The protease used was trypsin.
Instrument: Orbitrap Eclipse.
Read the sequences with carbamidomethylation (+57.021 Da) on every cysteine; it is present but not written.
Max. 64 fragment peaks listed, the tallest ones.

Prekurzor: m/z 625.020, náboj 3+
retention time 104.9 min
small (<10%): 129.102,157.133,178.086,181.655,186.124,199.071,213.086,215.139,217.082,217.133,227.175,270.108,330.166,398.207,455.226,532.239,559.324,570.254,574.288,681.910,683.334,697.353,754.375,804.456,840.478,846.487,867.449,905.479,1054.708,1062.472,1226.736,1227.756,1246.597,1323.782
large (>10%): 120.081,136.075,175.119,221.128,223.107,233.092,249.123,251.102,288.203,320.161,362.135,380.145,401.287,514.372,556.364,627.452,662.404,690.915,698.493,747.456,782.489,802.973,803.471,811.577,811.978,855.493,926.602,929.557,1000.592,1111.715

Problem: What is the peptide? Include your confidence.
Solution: {"YSELGPDGKDLAILLLR": "99%"}

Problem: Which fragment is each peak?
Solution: 690.915 = y_13^2+ | 136.075 = imm Y | 514.372 = y_4 | 855.493 = y_16^2+ | 926.602 = y_8 | 747.456 = y_14^2+ | 662.404 = y_12^2+ | 698.493 = y_6 | 627.452 = y_5 | 223.107 = a_2 | 362.135 = b_3-H2O | 401.287 = y_3 | 811.978 = y_15^2+ | 233.092 = b_2-H2O | 380.145 = b_3 | 811.577 = y_7 | 803.471 = y_15-NH3^2+ | 251.102 = b_2 | 802.973 = y_15-H2O^2+ | 175.119 = y_1 | 1111.715 = y_10 | 288.203 = y_2 | 556.364 = y_10^2+ | 270.108 = int. GPD | 1246.597 = b_12 | 217.082 = int. SE | 1062.472 = b_10 | 330.166 = int. SEL | 1226.736 = y_11 | 681.910 = y_13-H2O^2+ | 199.071 = int. SE-H2O | 186.124 = int. GK | 213.086 = int. PD | 846.487 = y_16-H2O^2+ | 227.175 = int. IL | 532.239 = b_5-H2O
Another precursor seems to contribute: TFAFGVPLLQR/2 at m/z 624.86, with 249.123 = b_2 | 320.161 = b_3 | 782.489 = y_7 | 929.557 = y_8 | 1000.592 = y_9